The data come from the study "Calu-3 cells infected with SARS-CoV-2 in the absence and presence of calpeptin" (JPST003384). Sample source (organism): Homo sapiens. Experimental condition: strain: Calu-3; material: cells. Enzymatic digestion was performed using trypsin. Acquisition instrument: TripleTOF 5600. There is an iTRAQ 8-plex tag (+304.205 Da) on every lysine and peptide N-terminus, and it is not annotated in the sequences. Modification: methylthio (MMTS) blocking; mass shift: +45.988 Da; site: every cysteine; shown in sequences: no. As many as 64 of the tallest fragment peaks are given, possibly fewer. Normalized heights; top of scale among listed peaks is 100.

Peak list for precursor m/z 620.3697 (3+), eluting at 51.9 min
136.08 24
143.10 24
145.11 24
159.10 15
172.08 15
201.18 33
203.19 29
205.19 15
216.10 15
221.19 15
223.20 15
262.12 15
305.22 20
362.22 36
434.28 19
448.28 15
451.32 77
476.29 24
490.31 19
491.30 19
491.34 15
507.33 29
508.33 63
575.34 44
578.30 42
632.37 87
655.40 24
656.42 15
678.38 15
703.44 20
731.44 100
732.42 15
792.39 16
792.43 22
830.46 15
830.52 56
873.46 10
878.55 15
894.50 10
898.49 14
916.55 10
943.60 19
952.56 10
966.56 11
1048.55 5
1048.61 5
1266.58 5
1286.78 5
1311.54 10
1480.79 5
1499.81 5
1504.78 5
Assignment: GNVGVVLFNFGK (prob. 0.99)
Modified residues: only the fixed ones | Chemical formula: C73[13C]14H139N21[15N]2O21 | Calculated mass: 1858.0926 Da | Precursor mass error: -2.9 ppm | Precursor neutral mass: 1858.087 Da | Residues the ladder does not order: G1-V3, F8-N9
What each peak is: 262.12 internal-FN; 448.28 a2; 451.32 y1; 508.33 y2; 575.34 b3; 632.37 b4; 655.40 y3; 703.44 a5; 731.44 b5; 830.52 b6; 943.60 b7